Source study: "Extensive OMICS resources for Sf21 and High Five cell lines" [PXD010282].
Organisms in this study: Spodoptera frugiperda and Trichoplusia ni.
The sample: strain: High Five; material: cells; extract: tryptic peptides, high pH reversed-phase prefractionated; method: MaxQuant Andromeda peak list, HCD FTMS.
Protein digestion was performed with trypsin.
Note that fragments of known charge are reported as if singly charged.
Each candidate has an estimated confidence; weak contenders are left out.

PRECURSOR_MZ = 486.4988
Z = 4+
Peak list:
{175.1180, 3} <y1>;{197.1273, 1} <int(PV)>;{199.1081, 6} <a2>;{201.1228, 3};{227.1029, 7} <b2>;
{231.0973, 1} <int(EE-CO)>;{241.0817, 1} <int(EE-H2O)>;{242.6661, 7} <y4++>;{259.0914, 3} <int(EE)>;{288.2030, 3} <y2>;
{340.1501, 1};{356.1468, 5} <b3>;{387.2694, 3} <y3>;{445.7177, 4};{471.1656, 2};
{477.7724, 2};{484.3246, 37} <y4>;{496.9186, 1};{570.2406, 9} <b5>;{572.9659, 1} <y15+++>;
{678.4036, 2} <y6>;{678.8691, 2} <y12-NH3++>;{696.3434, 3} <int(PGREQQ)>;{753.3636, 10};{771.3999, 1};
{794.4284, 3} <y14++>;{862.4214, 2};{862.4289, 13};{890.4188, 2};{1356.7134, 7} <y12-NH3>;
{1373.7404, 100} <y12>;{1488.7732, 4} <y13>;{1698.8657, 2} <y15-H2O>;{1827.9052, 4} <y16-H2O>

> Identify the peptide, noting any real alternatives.
PEEVDPGREQQGHPVIR
Chance of being right: 99%

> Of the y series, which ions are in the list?
y1, y2, y3, y4, y6, y12, y13, y14 and y15.